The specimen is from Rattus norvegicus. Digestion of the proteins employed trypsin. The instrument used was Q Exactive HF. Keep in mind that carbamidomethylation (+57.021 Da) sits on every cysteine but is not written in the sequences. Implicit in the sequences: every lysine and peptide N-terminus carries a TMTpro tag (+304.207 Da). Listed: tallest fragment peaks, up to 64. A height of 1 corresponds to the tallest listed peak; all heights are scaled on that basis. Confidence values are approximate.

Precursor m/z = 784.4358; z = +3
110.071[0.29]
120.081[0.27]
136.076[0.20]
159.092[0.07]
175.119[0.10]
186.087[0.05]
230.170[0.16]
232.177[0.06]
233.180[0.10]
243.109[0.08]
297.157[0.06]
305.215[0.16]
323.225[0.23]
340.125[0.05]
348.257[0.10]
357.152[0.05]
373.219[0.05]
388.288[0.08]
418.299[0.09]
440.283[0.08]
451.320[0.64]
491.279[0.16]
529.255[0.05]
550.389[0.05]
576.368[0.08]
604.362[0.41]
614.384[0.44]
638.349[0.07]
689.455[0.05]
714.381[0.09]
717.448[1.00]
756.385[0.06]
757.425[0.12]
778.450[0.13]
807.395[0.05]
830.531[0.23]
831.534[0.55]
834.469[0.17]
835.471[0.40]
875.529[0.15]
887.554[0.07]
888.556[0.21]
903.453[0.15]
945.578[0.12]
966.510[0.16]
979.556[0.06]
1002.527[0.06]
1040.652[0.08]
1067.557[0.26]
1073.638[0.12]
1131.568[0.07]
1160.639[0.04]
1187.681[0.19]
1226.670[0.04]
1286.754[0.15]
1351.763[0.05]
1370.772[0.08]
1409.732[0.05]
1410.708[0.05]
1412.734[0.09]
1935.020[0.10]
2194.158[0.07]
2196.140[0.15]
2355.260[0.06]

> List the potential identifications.
GEILIGGQNVTMGYYK (confident, 99%)

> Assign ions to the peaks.
| m/z | ion |
|---|---|
| 136.076 | immonium Y |
| 243.109 | internal GGQ |
| 305.215 | tag ion |
| 357.152 | internal GGQN |
| 451.320 | y1 |
| 491.279 | b2 |
| 576.368 | a3 |
| 604.362 | b3 |
| 614.384 | y2 |
| 689.455 | a4 |
| 717.448 | b4 |
| 830.531 | b5 |
| 834.469 | y4 |
| 887.554 | b6 |